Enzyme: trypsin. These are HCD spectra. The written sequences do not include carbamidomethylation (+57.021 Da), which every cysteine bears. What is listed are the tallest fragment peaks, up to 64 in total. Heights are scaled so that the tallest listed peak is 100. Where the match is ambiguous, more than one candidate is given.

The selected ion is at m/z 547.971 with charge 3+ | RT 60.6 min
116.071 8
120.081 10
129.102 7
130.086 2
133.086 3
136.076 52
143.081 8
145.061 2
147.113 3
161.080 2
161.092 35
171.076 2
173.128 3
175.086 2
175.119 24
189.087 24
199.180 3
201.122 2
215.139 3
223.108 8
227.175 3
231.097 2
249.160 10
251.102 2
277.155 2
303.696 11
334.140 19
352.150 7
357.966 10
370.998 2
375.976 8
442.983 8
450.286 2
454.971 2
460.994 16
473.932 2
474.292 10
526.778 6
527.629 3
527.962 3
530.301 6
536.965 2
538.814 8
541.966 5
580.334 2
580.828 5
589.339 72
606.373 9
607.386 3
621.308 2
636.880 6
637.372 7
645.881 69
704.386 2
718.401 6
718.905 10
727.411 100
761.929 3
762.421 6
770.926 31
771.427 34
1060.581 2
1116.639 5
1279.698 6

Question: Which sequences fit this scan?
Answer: TSYLTELIDRFKR 0.99

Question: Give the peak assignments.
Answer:
120.081,imm. F
136.076,imm. Y
161.092,a2
171.076,b2-H2O
175.119,y1
189.087,b2
199.180,LI-CO internal
215.139,LT internal
223.108,SY-CO internal
227.175,LI internal
231.097,TE internal
249.160,YL-CO internal
251.102,SY internal
277.155,YL internal
303.696,y4²⁺
334.140,b3-H2O
352.150,b3
450.286,y3
474.292,y7²⁺
530.301,y8-NH3²⁺
538.814,y8²⁺
541.966,parent-H2O³⁺
580.334,y9-H2O²⁺
580.828,y9-NH3²⁺
589.339,y9²⁺
636.880,y10-H2O²⁺
637.372,y10-NH3²⁺
645.881,y10²⁺
704.386,y5-NH3
718.401,y11-H2O²⁺
718.905,y11-NH3²⁺
727.411,y11²⁺
761.929,y12-H2O²⁺
762.421,y12-NH3²⁺
770.926,y12²⁺
771.427,y12²⁺+i

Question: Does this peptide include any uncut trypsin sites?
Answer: 2, located after R10 and K12.

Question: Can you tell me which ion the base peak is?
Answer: That's y11²⁺ at m/z 727.411, in other words the last 11 residues (YLTELIDRFKR), charge 2+.